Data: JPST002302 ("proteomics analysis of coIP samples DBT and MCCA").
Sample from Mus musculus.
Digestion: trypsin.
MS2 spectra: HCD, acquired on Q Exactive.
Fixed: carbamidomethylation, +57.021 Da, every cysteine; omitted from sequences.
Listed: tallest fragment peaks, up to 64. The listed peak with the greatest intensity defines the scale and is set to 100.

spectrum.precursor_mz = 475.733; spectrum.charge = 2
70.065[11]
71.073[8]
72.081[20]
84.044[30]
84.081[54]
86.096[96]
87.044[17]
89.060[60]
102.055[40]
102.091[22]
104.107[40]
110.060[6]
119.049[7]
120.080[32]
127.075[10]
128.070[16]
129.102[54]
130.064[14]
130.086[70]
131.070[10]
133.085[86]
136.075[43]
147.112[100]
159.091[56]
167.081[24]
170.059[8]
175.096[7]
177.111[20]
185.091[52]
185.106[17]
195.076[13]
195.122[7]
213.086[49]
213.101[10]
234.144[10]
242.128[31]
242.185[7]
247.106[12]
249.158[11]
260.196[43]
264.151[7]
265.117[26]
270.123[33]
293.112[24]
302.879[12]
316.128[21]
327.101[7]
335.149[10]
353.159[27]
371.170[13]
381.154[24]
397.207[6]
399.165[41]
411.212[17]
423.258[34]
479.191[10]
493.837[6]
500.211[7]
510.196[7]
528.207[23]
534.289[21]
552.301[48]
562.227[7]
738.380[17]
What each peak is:
  147.112 y(1)
  86.096 L/I immonium
  130.086 y(1)-NH3
  159.091 W immonium
  129.102 y(1)-H2O
  84.081 K-NH3 immonium
  185.091 a(2)
  213.086 b(2)
  552.301 y(4)
  260.196 y(2)
  136.075 Y immonium
  399.165 b(3)
  102.055 E immonium
  423.258 y(3)
  84.044 E-H2O immonium
  265.117 internal EY-CO
  293.112 internal EY
  381.154 b(3)-H2O
  528.207 b(4)
  316.128 internal WE
  534.289 y(4)-H2O
  738.380 y(5)
  128.070 a(1)
  195.076 b(2)-H2O
  371.170 a(3)
  479.191 internal WEY
  500.211 a(4)
  510.196 b(4)-H2O
  242.185 y(2)-H2O
Rank 1: [Delta:H(2)C(2)]-EGWEYLK
Assignment confidence: 70%
Observed mass: 949.451 Da